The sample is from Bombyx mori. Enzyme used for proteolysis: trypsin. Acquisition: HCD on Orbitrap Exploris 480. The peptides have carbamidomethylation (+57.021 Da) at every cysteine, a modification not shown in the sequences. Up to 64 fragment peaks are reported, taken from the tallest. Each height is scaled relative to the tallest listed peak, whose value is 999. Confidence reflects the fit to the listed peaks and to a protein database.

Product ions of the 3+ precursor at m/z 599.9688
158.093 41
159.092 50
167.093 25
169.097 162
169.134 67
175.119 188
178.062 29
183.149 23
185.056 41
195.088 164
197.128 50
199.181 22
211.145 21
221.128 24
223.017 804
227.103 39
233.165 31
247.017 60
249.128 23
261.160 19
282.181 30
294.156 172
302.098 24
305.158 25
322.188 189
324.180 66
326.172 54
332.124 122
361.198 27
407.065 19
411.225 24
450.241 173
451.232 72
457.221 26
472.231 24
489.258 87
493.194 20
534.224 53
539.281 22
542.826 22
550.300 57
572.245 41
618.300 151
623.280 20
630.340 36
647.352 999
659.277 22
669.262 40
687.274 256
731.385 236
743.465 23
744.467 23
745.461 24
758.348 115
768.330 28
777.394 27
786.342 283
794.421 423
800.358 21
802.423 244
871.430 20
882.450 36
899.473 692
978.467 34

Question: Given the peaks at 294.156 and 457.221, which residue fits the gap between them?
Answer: For a gap of 163.065, the match is tyrosine (Y), with residue mass 163.063.

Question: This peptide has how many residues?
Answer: 15 residues.

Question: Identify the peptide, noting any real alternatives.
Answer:
1) GHVYDDVLPALEQWR (99%)

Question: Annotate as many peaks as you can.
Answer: {"y7": 899.473, "b7": 786.342, "b6": 687.274, "y6": 802.423, "y5": 731.385, "y1": 175.119, "y7(2+)": 450.241, "b3": 294.156, "b2": 195.088, "internal PA": 169.097, "y4": 618.300, "a7": 758.348, "y3": 489.258, "imm. W": 159.092, "y1-NH3": 158.093, "b5": 572.245, "b6-H2O": 669.262, "y7-NH3": 882.450, "b9-H2O": 978.467, "internal LPA": 282.181, "b7-H2O": 768.330, "y2": 361.198, "b4": 457.221, "a2": 167.093, "y3-NH3": 472.231, "internal PALE": 411.225, "internal LP-CO": 183.149, "a6": 659.277, "internal PALEQ": 539.281, "internal LP": 211.145, "internal VYDD": 493.194}

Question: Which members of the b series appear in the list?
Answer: b2, b3, b4, b5, b6 and b7.

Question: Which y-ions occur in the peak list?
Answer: y1, y2, y3, y4, y5, y6 and y7.

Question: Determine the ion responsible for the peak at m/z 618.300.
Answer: m/z 618.300 is assigned as y4, that is, the last 4 residues (EQWR), charge 1+.

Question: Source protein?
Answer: Enolase-phosphatase E1 (A0A8R2R8M9), residues 1557 to 1571.